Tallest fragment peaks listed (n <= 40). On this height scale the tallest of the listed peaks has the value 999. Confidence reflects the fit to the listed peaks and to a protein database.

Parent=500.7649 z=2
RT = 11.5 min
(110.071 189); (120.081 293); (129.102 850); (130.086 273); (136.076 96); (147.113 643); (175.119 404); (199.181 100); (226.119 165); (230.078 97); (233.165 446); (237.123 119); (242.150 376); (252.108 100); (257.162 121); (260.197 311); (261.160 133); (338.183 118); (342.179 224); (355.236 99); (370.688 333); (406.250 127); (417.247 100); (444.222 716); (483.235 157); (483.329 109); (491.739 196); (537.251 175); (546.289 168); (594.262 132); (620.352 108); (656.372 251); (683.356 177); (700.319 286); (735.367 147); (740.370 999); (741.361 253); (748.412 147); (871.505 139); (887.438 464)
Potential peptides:
* IFGHENGVK | confident, 99%
Mods: none; Formula: C45H69N13O13; Precursor mass error: +1.5 ppm; Explained intensity: 56%; Backbone bonds with an ion: 6 of 8; From protein: Isoprenyl transferase (Celly_1945, F0RD66); Measured neutral mass: 999.515 Da; Order not shown by the fragments: N6-V8
Fragment matches: 740.37 = y7, 129.10 = y1-H2O, 444.22 = y8^2+, 147.11 = y1, 887.44 = y8, 233.17 = a2, 370.69 = y7^2+, 120.08 = immonium F, 130.09 = y1-NH3, 342.18 = y6^2+, 110.07 = immonium H, 546.29 = y5, 261.16 = b2, 417.25 = y4

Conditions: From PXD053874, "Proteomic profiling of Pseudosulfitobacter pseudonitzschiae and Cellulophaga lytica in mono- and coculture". Species in the dataset: Cellulophaga lytica and Pseudosulfitobacter pseudonitzschiae. Experimental condition: material: cells from agar colonies; medium: RMAR agar (1.2% agar). The digestion used trypsin. MS/MS on Orbitrap Exploris 480, fragmentation by HCD.